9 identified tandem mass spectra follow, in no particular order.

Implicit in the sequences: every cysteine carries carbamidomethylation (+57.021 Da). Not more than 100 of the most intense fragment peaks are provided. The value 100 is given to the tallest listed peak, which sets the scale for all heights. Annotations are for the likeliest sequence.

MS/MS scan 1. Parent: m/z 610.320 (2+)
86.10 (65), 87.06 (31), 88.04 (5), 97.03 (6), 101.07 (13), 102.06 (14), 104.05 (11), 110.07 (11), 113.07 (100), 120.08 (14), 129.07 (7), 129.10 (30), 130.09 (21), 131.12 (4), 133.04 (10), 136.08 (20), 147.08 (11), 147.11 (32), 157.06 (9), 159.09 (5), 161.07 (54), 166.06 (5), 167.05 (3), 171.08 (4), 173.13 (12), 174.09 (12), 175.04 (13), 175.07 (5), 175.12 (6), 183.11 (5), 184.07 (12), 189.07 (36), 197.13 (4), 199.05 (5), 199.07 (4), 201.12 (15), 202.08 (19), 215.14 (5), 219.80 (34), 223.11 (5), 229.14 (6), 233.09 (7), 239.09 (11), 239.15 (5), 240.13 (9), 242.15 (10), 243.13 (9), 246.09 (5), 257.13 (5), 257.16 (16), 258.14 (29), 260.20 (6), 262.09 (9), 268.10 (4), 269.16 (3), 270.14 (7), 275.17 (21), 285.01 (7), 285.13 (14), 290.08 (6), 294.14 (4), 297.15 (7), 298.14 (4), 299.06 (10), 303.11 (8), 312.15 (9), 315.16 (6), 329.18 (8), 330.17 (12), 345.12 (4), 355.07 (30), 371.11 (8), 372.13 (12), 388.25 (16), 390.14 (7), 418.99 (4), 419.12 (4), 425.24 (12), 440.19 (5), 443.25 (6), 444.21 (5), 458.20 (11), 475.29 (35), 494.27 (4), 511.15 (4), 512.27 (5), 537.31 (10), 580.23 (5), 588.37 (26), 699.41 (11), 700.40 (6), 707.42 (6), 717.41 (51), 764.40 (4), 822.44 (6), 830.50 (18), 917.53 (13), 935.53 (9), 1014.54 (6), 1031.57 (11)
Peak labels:
mz,ion
86.10,Imm-L/I
87.06,Imm-N
101.07,Imm-Q
102.06,Imm-E
104.05,Imm-M
129.10,y1-H2O
130.09,y1-NH3
147.11,y1
161.07,a2
189.07,b2
257.16,y2-H2O
258.14,y2-NH3
275.17,y2
297.15,internal-NSI-H2O
303.11,b3
312.15,internal-SIE-H2O
315.16,internal-NSI
329.18,internal-SLQ
330.17,internal-SIE
372.13,b4-H2O
388.25,y3
390.14,b4
443.25,internal-SIEL
444.21,internal-NSIE
475.29,y4
588.37,y5
699.41,y6-H2O
717.41,y6
830.50,y7
917.53,y8
1014.54,y9-NH3
1031.57,y9
What it could be:
1) GMNSIELSLQK	0.99
Modified residues: none; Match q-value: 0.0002; Protein match: Uncharacterized protein (PF3D7_0520800, A0A5K1K8L5); Order taken from the database: G1-M2

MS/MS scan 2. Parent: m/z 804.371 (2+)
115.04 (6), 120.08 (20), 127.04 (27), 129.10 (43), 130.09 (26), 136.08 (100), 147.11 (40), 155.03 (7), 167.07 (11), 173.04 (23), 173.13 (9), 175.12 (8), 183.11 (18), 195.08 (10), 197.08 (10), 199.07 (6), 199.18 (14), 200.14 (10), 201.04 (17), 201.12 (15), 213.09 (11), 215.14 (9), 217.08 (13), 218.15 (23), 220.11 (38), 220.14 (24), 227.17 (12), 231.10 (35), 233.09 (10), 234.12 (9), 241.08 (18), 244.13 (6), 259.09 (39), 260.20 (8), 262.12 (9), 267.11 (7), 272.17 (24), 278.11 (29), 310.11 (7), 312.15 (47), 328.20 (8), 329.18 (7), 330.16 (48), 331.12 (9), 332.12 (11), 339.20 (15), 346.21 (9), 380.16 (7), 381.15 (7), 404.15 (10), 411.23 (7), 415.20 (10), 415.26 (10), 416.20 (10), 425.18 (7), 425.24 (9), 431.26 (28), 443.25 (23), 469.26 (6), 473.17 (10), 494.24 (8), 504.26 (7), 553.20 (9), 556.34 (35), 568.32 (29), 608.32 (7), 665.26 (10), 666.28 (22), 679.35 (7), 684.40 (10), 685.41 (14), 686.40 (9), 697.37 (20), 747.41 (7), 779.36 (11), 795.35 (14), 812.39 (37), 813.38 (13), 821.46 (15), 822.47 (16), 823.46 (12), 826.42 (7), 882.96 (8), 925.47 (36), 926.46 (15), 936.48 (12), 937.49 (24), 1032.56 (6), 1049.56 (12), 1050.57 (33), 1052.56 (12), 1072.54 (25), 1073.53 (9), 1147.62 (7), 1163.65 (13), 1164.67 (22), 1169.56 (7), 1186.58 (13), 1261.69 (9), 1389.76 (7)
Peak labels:
mz,ion
120.08,Imm-F
129.10,y1-H2O
130.09,y1-NH3
136.08,Imm-Y
147.11,y1
231.10,a2
241.08,b2-H2O
259.09,b2
260.20,y2
404.15,b3-H2O
425.18,internal-YNF
431.26,y4
568.32,y5
665.26,b5-H2O
679.35,y6-H2O
697.37,y6
812.39,y7
925.47,y8
1072.54,y9
1169.56,y10-NH3
1186.58,y10
What it could be:
1) EEYNFLDEHGNIK	0.99
Modified residues: none; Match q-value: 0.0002; Protein match: Fumarate hydratase (PF3D7_0927300, Q8I2N6); Order taken from the database: G10-N11

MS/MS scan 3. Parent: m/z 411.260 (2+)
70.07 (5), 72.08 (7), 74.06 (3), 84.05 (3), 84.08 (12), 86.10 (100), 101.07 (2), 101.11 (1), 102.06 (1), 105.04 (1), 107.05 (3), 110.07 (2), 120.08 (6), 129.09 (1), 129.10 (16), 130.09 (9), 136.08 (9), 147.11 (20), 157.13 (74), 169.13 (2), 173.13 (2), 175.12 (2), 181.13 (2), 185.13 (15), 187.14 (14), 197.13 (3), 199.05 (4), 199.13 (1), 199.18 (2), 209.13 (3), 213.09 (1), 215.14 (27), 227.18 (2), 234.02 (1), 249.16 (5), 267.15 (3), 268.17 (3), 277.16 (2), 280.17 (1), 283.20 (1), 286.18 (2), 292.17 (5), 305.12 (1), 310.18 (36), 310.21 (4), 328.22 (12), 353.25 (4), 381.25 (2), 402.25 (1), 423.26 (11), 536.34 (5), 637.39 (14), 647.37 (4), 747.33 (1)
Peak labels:
mz,ion
74.06,Imm-T
84.08,Imm-K-NH3
86.10,Imm-L/I
101.11,Imm-K
129.10,y1-H2O
130.09,y1-NH3
136.08,Imm-Y
147.11,y1
157.13,a2
185.13,b2
187.14,internal-LT-CO
197.13,internal-LT-H2O
199.18,internal-LI-CO
215.14,internal-LT
227.18,internal-LI
249.16,internal-IY-CO
268.17,b3-H2O
277.16,internal-IY
286.18,b3
292.17,y2-H2O
310.18,y2
310.21,internal-LTL-H2O
328.22,internal-LTL
381.25,b4-H2O
402.25,parent-H2O++
423.26,y3
536.34,y4
637.39,y5
What it could be:
1) ALTLIYK	0.99
Modified residues: none; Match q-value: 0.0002; Protein match: CCR4-NOT transcription complex subunit 1, putative (PF3D7_1103800, Q8IIW4); Order taken from the database: A1-L2

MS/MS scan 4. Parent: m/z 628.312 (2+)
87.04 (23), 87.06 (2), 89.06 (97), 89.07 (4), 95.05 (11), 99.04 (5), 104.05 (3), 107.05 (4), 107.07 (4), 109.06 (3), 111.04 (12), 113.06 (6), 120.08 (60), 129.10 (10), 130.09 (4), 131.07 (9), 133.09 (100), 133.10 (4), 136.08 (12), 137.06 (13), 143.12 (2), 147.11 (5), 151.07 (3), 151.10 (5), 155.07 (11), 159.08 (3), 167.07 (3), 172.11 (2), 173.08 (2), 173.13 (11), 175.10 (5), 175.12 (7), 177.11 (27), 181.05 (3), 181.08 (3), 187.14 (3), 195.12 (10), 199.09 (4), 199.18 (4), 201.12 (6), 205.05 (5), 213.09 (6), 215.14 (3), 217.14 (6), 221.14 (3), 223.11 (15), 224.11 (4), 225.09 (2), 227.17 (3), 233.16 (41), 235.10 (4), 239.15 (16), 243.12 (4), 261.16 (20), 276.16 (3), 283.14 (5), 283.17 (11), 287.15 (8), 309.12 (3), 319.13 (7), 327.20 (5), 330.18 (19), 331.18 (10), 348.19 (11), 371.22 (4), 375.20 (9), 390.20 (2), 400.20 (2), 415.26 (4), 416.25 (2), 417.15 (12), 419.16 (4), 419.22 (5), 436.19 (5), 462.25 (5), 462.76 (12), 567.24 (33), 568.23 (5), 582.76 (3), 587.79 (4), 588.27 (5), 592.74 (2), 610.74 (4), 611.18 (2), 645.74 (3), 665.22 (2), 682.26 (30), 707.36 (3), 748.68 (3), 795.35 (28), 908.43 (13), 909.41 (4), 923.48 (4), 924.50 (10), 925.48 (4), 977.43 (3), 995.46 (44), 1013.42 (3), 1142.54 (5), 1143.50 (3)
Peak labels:
mz,ion
104.05,Imm-M
120.08,Imm-F
175.12,y1
233.16,a2
261.16,b2
276.16,y2
330.18,b3-H2O
348.19,b3
419.16,y3-NH3
436.19,y3
567.24,y4
682.26,y5
795.35,y6
908.43,y7
995.46,y8
1142.54,y9
What it could be:
1) LFSLLDMCTR	0.99
Modified residues: only the fixed ones; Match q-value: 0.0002; Protein match: E1 ubiquitin-activating enzyme (PF3D7_1225800, Q8I5F9); Order taken from the database: none

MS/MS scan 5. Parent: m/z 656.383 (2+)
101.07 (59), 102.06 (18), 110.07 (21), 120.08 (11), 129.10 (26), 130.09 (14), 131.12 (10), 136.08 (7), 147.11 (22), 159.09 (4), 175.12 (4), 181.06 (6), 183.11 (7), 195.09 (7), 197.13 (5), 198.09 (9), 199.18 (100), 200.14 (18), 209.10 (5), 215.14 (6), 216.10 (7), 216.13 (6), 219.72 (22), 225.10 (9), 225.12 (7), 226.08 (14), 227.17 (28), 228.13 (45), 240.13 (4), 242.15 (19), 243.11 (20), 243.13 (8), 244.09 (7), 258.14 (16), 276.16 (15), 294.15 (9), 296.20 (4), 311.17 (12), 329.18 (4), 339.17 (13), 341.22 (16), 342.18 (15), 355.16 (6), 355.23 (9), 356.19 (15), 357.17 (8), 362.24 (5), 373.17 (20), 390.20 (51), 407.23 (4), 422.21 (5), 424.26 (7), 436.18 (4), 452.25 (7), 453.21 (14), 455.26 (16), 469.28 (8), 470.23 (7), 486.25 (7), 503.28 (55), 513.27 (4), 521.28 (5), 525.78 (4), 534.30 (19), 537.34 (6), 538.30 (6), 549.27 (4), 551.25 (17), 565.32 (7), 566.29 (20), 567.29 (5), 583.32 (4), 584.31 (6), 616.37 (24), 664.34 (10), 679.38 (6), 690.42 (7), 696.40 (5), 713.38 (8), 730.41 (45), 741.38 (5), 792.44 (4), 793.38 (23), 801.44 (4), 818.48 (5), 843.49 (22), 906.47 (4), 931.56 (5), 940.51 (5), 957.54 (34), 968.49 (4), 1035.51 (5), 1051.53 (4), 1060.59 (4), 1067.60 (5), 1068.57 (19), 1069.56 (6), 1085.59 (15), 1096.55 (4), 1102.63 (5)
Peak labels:
mz,ion
101.07,Imm-Q
102.06,Imm-E
129.10,y1-H2O
130.09,y1-NH3
147.11,y1
199.18,a2
200.14,internal-NI-CO
216.10,internal-NE-CO
226.08,internal-NE-H2O
227.17,b2
228.13,internal-NI
242.15,internal-LQ
243.11,internal-QN
244.09,internal-NE
258.14,y2-H2O
276.16,y2
339.17,internal-LNE-H2O
341.22,internal-INI
342.18,internal-NIN
355.23,b3
356.19,internal-LQN
357.17,internal-LNE
373.17,y3-NH3
390.20,y3
452.25,b4-NH3
455.26,internal-NINI
469.28,b4
486.25,y4-NH3
503.28,y4
534.30,y9-H2O++
616.37,y5
679.38,b6-NH3
696.40,b6
713.38,y6-NH3
730.41,y6
843.49,y7
940.51,y8-NH3
957.54,y8
1068.57,y9-NH3
1085.59,y9
What it could be:
1) LLQNINILNEK	0.99
Modified residues: none; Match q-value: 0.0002; Protein match: Parasite-infected erythrocyte surface protein (PF3D7_0103900, Q8I2A1); Order taken from the database: none

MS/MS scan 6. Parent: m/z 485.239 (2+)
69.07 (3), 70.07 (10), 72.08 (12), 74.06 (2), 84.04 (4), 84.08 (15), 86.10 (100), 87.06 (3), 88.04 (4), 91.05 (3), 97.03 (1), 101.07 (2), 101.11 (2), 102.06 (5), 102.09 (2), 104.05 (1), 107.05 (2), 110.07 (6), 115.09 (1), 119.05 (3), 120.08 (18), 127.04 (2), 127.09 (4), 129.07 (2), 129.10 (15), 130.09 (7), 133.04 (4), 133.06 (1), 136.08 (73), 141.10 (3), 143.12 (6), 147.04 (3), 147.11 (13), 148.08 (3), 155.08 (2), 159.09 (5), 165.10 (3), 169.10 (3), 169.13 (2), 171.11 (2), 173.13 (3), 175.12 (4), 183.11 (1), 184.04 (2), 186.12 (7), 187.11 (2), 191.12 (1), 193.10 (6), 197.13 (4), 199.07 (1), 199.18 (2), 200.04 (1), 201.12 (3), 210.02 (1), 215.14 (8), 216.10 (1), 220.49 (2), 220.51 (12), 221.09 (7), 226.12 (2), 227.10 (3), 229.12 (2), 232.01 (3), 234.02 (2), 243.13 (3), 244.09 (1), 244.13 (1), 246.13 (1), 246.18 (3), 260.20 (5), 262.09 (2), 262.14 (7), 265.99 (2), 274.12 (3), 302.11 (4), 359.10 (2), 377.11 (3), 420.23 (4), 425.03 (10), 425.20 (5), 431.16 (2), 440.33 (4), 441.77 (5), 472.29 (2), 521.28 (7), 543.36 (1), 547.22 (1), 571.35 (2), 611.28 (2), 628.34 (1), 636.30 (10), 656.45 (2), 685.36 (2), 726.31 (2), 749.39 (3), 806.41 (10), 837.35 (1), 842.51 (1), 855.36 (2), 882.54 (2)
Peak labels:
mz,ion
74.06,Imm-T
84.08,Imm-K-NH3
86.10,Imm-L/I
88.04,Imm-D
101.11,Imm-K
129.10,y1-H2O
130.09,y1-NH3
133.04,Imm-C(cam)
136.08,Imm-Y
143.12,internal-GI-CO
147.11,y1
171.11,internal-GI
193.10,a2
201.12,internal-ID-CO
221.09,b2
229.12,internal-ID
246.13,internal-CL-CO
260.20,y2
262.09,internal-TC
274.12,internal-CL
359.10,internal-DTC-H2O
377.11,internal-DTC
420.23,y3
521.28,y4
636.30,y5
749.39,y6
806.41,y7
What it could be:
1) YGIDTCLK	0.99
Modified residues: only the fixed ones; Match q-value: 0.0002; Protein match: Ubiquitin carboxyl-terminal hydrolase 2, putative (PF3D7_0516700, Q8I3U1); Order taken from the database: none

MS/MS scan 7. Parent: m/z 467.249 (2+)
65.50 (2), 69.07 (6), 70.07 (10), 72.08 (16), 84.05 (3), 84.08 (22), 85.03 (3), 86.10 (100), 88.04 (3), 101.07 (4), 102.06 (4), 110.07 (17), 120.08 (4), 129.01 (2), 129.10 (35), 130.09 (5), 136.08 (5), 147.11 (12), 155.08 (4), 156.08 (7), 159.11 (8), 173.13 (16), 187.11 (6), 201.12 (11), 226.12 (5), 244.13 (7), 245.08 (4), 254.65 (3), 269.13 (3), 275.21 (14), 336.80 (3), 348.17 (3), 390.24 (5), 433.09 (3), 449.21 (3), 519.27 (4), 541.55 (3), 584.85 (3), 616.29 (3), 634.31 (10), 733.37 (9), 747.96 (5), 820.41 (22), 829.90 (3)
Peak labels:
mz,ion
72.08,Imm-V
84.05,Imm-E-H2O
84.08,Imm-K-NH3
86.10,Imm-L/I
88.04,Imm-D
102.06,Imm-E
129.10,y1-H2O
130.09,y1-NH3
147.11,y1
159.11,internal-SV-CO
173.13,a2
187.11,internal-SV
201.12,b2
244.13,internal-DK
245.08,internal-DE
275.21,y2
390.24,y3
616.29,y5-H2O
634.31,y5
733.37,y6
820.41,y7
What it could be:
1) ISVDEDKK	0.99
Modified residues: none; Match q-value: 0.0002; Protein match: Putative cell division cycle ATPase (PF07_0047, P46468); Order taken from the database: D4-E5

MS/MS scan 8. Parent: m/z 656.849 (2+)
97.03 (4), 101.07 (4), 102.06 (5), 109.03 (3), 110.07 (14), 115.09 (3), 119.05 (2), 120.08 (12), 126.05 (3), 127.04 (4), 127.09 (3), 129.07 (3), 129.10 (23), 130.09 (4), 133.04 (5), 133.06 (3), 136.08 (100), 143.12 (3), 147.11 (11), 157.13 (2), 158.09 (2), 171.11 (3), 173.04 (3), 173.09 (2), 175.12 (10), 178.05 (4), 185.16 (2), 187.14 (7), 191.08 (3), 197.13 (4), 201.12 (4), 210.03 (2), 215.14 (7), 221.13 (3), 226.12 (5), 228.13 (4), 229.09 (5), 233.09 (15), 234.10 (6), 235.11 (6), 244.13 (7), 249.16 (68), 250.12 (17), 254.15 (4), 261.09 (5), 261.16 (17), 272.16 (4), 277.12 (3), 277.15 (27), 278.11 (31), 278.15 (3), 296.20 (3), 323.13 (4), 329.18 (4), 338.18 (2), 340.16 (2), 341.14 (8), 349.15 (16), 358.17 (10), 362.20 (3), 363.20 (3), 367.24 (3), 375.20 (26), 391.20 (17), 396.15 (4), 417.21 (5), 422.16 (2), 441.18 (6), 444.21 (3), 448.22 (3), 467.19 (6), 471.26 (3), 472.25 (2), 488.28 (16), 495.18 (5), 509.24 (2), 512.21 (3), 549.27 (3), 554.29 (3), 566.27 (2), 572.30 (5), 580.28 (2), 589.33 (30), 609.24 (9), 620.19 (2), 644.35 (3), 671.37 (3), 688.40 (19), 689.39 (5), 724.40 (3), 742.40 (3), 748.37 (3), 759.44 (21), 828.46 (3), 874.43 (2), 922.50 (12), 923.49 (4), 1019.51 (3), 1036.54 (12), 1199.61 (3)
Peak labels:
mz,ion
129.10,y1-H2O
130.09,y1-NH3
136.08,Imm-Y
143.12,internal-AV-CO
147.11,y1
171.11,internal-AV
187.14,internal-TL-CO
197.13,internal-TL-H2O
201.12,internal-VT
215.14,internal-TL
228.13,internal-LN
229.09,internal-NN
235.11,internal-YA
244.13,y2-NH3
249.16,a2
250.12,internal-YN-CO
254.15,internal-AVT-H2O
261.16,y2
272.16,internal-AVT
277.15,b2
278.11,internal-YN
329.18,internal-TLN
349.15,internal-NYA
358.17,y3-NH3
363.20,a3
375.20,y3
391.20,b3
441.18,internal-YNY
448.22,internal-NYAV
471.26,y4-NH3
488.28,y4
512.21,internal-YNYA
572.30,y5-NH3
589.33,y5
671.37,y6-NH3
688.40,y6
742.40,y7-NH3
759.44,y7
922.50,y8
1019.51,y9-NH3
1036.54,y9
1199.61,y10
What it could be:
1) IYNYAVTLNNK	0.99
Modified residues: none; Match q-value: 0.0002; Protein match: E1 ubiquitin-activating enzyme (PF3D7_1225800, Q8I5F9); Order taken from the database: none

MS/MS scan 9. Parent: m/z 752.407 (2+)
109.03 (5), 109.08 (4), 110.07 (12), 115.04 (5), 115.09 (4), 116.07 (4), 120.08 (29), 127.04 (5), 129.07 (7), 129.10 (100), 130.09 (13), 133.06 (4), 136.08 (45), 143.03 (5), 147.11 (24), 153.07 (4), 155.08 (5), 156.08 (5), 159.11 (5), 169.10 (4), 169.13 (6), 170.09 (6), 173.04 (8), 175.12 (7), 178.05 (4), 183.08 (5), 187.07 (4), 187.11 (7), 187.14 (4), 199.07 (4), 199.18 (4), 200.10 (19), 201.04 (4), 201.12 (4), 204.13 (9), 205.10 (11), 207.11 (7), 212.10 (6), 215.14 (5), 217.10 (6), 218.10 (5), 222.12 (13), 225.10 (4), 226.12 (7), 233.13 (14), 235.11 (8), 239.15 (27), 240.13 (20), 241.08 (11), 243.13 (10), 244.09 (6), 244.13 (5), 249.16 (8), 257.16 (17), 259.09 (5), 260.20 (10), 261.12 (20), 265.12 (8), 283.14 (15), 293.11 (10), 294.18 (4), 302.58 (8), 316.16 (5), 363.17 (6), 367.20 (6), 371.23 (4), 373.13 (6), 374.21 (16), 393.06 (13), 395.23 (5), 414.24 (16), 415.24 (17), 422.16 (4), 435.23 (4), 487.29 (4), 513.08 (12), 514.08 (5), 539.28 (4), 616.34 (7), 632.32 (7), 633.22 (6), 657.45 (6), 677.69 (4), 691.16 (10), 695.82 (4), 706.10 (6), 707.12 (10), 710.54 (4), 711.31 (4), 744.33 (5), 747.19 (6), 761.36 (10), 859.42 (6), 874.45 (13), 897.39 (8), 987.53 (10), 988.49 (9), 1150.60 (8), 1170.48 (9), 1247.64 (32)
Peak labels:
mz,ion
129.10,y1-H2O
130.09,y1-NH3
136.08,Imm-Y
147.11,y1
239.15,b2-H2O
240.13,b2-NH3
257.16,b2
260.20,y2
371.23,y3-H2O
373.13,internal-ENE
374.21,internal-PYI
487.29,internal-PYII
616.34,internal-PYIIE
632.32,y5
744.33,y6-NH3
761.36,y6
874.45,y7
987.53,y8
1150.60,y9
1247.64,y10
What it could be:
1) KQPYIIENEEIK	0.99
Modified residues: none; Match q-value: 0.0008; Protein match: Nuclear migration protein nudC (PF3D7_0813200, Q8IAW7); Order taken from the database: K1-Q2, N8-E10

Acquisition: This one is from Plasmodium falciparum 3D7. Sample conditions: treatment: Myc-Trap immunoprecipitation; extract: anti-Myc immunoprecipitate eluate. enzyme=trypsin. Note that the data were acquired on Q Exactive HF with HCD fragmentation.